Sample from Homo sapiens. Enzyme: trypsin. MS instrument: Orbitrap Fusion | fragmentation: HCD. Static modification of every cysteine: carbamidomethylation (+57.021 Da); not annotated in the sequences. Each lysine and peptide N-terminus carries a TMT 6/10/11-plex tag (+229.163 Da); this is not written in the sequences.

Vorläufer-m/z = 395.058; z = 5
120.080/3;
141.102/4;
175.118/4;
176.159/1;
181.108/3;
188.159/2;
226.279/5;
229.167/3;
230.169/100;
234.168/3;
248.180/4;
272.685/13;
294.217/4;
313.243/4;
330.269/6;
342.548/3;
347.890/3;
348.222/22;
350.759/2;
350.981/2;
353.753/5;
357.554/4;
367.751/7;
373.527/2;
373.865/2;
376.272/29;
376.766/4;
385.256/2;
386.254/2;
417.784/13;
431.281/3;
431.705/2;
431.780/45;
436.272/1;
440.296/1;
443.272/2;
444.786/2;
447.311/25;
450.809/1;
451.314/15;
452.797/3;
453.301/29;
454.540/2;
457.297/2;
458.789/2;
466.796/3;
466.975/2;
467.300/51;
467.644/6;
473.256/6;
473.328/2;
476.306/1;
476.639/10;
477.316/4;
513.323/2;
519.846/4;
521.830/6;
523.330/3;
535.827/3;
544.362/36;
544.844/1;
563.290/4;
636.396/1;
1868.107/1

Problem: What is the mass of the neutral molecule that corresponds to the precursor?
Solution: 1970.254 Da, found by subtracting 1.00728 from the m/z and multiplying the difference by 5.

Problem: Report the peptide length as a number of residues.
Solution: A total of 9 residues.

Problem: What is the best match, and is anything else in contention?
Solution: {"KFQAHKPAK": "99%"}

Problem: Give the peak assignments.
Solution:
120.08 → imm. F
230.17 → cleaved tag
272.69 → y_3++
294.22 → b_1++
357.55 → b_5+++
367.75 → b_2++
376.27 → y_1
431.78 → b_3++
447.31 → y_2
451.31 → y_4++
458.79 → b_4-NH3++
467.30 → b_4++
476.64 → b_6+++
519.85 → y_5++
535.83 → b_5++
544.36 → y_3

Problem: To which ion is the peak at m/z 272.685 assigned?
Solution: Peak m/z 272.685 -> y_3++: the last 3 residues (PAK), charge 2+.

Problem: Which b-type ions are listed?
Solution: b1, b2, b3, b4, b5 and b6.

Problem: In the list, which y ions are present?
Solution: y1, y2, y3, y4 and y5.